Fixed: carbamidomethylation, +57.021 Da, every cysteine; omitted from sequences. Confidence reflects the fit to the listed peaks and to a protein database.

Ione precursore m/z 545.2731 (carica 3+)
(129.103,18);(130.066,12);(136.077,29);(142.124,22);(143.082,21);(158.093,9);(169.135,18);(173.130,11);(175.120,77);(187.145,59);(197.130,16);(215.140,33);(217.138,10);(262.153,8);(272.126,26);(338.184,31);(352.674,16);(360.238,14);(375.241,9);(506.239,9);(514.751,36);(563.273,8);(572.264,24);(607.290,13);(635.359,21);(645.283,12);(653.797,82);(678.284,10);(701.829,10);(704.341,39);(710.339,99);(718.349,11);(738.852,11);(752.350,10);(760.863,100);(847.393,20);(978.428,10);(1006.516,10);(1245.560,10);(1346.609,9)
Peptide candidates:
1) ITIYDQENFQGKR and a sodium ion in place of a proton (+21.982 Da), position not fixed by the fragments - fairly confident
Protein: Beta-crystallin A3 (CRYBA1, P05813)
Ions assigned: Imm-Y (136.077); y1-NH3 (158.093); y1 (175.120); a2 (187.145); b2-H2O (197.130); b2 (215.140); y3 (360.238); y9^2 (572.264); y10-NH3^2 (645.283); y10^2 (653.797); y11-NH3^2 (701.829); y11^2 (710.339); y12-NH3^2 (752.350); y12^2 (760.863); y8 (1006.516)

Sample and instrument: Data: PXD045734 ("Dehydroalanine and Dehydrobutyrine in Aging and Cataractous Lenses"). The sample was sourced from Homo sapiens. Sample conditions: material: lens fiber cells; extract: urea-insoluble fraction. Protease used: trypsin. These are HCD spectra acquired on Q Exactive.